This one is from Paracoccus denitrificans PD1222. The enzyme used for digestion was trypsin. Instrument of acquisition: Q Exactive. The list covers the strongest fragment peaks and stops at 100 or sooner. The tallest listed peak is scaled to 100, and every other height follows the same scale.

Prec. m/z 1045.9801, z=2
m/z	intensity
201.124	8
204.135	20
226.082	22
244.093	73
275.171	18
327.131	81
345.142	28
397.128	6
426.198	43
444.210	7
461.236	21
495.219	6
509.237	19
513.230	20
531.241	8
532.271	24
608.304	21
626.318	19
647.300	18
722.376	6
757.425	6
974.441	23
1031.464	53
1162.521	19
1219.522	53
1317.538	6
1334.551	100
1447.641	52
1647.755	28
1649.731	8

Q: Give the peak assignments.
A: 201.124 [int. TV]; 204.135 [y_2]; 226.082 [b_2-H2O]; 244.093 [b_2]; 275.171 [y_3]; 327.131 [b_3-H2O]; 345.142 [b_3]; 426.198 [b_4-H2O]; 444.210 [b_4]; 461.236 [y_5]; 513.230 [b_5-H2O]; 531.241 [b_5]; 532.271 [y_6]; 626.318 [b_6-H2O]; 647.300 [y_7]; 974.441 [y_10]; 1031.464 [y_11]; 1219.522 [y_13]; 1317.538 [y_14-NH3]; 1334.551 [y_14]; 1447.641 [y_15]; 1647.755 [y_17]

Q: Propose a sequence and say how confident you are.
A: NETVSLLDGMGPTEDAGEAGK (prob. 0.98)